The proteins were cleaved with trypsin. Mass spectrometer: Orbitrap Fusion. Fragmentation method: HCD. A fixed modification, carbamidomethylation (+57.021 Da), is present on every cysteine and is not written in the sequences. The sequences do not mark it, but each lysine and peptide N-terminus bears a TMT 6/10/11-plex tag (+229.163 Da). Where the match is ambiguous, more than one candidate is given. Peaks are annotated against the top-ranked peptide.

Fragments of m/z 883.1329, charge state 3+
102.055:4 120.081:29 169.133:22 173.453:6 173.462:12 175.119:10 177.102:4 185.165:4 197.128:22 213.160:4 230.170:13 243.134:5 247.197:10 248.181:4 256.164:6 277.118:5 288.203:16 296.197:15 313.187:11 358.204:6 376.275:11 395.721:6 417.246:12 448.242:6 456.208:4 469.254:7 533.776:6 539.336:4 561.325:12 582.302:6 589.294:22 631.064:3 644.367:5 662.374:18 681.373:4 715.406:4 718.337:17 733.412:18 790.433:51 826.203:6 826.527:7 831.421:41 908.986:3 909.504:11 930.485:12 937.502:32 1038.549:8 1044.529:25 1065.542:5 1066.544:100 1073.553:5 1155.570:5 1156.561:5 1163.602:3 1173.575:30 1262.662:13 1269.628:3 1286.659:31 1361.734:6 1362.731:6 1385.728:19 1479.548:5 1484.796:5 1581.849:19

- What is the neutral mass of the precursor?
  A neutral mass of 2646.377 Da follows from (m/z − 1.00728) × 3.

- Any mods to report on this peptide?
  No reportable modification.

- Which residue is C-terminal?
  Arginine, symbol R.

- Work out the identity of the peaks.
  175.119 y1 +R; 288.203 y2 +L; 417.246 y3 +E; 589.294 y5 +GD; 718.337 y6 +E; 831.421 y7 +L; 930.485 y8 +V; 1044.529 y9 +N; 1173.575 y10 +E; 1286.659 y11 +I; 1385.728 y12 +V; 1484.796 y13 +V; 1581.849 y14 +P; 448.242 b2 +SM; 561.325 b3 +I; 662.374 b4 +T; 733.412 b5 +A; 790.433 b6 +G; 937.502 b7 +F; 1066.544 b8 +E; 1163.602 b9 +P; 1262.662 b10 +V; 1361.734 b11 +V; 1155.570 y10-H2O; 1269.628 y11-NH3; 644.367 b4-H2O; 715.406 b5-H2O; 909.504 a7; 1038.549 a8; 169.133 internal PV-CO; 185.165 internal VI-CO; 197.128 internal PV; 213.160 internal VI; 243.134 internal IE; 277.118 internal FE; 296.197 internal PVV; 102.055 imm. E; 120.081 imm. F; 230.170 tag ion; 1362.731 b11 13C

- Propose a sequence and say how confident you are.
  SMITAGFEPVVIENVLEGDELR
Confidence in the match: 99%

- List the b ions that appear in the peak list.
  b2, b3, b4, b5, b6, b7, b8, b9, b10 and b11.

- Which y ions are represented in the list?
  y1, y2, y3, y5, y6, y7, y8, y9, y10, y11, y12, y13 and y14.

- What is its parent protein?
  O-phosphoseryl-tRNA(Sec) selenium transferase (SEPSECS, Q9HD40), residues 178 to 199.

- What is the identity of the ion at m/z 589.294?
  The peak at m/z 589.294 is the ion y5, which here means the last 5 residues (GDELR), charge 1+.